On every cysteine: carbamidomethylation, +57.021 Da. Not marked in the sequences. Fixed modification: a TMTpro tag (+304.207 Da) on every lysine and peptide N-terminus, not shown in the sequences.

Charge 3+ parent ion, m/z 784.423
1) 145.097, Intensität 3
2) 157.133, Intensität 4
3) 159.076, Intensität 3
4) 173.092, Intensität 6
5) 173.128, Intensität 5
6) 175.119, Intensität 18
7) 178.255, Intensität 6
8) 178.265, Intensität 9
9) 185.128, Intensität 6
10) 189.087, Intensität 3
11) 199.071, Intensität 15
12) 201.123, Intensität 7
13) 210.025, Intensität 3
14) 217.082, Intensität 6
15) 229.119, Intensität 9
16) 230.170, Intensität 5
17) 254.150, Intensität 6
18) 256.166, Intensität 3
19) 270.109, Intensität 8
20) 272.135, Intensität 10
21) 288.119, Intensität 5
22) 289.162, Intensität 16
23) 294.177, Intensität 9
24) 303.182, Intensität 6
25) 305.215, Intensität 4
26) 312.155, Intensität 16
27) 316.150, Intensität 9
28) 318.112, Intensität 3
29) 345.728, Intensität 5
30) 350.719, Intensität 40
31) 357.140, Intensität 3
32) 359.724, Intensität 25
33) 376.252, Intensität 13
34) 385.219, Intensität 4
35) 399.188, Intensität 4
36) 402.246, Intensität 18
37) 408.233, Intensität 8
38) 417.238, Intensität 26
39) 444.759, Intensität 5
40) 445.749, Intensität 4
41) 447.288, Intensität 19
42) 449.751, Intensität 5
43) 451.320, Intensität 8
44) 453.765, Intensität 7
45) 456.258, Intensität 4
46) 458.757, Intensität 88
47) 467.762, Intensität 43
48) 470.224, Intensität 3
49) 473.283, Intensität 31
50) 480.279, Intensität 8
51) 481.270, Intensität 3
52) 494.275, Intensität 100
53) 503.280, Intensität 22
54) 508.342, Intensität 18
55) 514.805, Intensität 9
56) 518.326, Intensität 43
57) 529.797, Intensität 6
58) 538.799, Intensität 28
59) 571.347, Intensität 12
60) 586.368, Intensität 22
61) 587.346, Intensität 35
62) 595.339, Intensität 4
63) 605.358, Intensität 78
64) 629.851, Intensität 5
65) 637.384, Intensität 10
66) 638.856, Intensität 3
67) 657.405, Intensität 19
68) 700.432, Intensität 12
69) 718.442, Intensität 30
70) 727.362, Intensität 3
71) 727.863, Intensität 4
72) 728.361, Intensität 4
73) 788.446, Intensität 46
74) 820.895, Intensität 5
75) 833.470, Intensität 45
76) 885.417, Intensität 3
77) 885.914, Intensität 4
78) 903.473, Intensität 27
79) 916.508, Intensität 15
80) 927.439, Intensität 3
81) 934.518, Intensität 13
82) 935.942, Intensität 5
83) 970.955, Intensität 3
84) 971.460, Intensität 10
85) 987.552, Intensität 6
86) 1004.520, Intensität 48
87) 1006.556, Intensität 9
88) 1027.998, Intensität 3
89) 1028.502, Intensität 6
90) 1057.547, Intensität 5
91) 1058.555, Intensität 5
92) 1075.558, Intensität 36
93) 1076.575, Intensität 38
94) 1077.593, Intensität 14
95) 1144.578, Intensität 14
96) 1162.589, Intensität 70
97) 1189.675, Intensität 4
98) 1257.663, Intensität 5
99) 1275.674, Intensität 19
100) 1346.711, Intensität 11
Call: AAASLDTAALSATDMALALNR (0.99)
PTMs: only the fixed ones
Bond coverage: 20 of 20
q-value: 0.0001
Order taken from the database: none
What each peak is:
175.119: y1+
289.162: y2+
402.246: y3+
473.283: y4+
586.368: y5+
657.405: y6+
788.446: y7+
903.473: y8+
1004.520: y9+
1075.558: y10+
1162.589: y11+
1275.674: y12+
1346.711: y13+
376.252: b1+
447.288: b2+
518.326: b3+
605.358: b4+
718.442: b5+
833.470: b6+
934.518: b7+
1189.675: b10+
272.135: y2-NH3+
385.219: y3-NH3+
456.258: y4-NH3+
1057.547: y10-H2O+
1144.578: y11-H2O+
1257.663: y12-H2O+
587.346: b4-H2O+
700.432: b5-H2O+
916.508: b7-H2O+
987.552: b8-H2O+
145.097: int TA-CO
157.133: int AL-CO
159.076: int AS
173.092: int TA
173.128: int SL-CO
185.128: int AL
189.087: int DT-CO
199.071: int DT-H2O
201.123: int SL
217.082: int DT
229.119: int LD
256.166: int AAL
270.109: int DTA-H2O
288.119: int DTA
316.150: int SLD
318.112: int DMA
305.215: whole tag
1058.555: y10-H2O+ isotope

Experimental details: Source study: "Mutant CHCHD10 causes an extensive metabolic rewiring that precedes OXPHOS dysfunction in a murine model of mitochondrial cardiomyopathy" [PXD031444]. This one is from Mus musculus. Conditions of this sample: material: heart. Enzyme used for proteolysis: trypsin. The measurements used Orbitrap Fusion Lumos as the mass spectrometer and HCD for fragmentation.